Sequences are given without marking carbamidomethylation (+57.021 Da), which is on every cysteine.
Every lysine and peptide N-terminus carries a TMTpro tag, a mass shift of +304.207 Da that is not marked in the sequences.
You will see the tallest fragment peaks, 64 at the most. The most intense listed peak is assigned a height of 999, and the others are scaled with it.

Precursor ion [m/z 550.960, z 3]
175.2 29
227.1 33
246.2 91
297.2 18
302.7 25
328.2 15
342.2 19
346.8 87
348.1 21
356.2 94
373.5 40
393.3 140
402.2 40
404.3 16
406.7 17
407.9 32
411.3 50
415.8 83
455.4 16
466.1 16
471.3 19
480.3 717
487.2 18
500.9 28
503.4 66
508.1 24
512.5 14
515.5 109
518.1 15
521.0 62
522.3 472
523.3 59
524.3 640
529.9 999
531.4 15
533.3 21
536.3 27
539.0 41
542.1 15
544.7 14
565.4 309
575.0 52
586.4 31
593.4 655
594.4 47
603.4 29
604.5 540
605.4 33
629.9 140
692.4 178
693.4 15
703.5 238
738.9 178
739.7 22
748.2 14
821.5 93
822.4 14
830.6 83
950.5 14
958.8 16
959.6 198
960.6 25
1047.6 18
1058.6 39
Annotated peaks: 175.2 y1, 246.2 y2, 346.8 y6^2, 393.3 y3, 411.3 y7^2, 415.8 b5^2, 480.3 b6^2, 503.4 b2, 515.5 y9-H2O^2, 521.0 b7-H2O^2, 522.3 y4, 523.3 y4 iso1, 524.3 y9^2, 529.9 b7^2, 565.4 b8^2, 575.0 y10^2, 586.4 b3-H2O, 593.4 y5, 594.4 y5 iso1, 604.5 b3, 605.4 b3 iso1, 629.9 b9^2, 692.4 y6, 693.4 y6 iso1, 703.5 b10^2, 738.9 b11^2, 821.5 y7, 822.4 y7 iso1, 830.6 b5, 950.5 y8, 959.6 b6, 960.6 b6 iso1, 1047.6 y9, 1058.6 b7
ID: VVTPEEVAEM[Oxidation]AR
Estimated confidence: 99%
Could also be: nothing close
Mods: oxidation on M10
Chemical formula: C64[13C]7H120N16[15N]2O24S
Explained intensity: 90%
Residues whose order the peaks leave open: V1-V2

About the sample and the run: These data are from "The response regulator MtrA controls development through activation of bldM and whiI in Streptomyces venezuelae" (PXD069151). Organism of origin: Streptomyces venezuelae. Conditions of this sample: strain: NRRL B-65442; material: mycelium from agar colonies; time: 5 days; mixed channels: wild type and mtrA deletion, each on MYM agar and R2YE agar; genome: NZ_CP018074.1. enzyme=trypsin. Peptides were fragmented with CID and the spectra were recorded on Orbitrap Eclipse. Fragment tolerance: 0.5 m/z.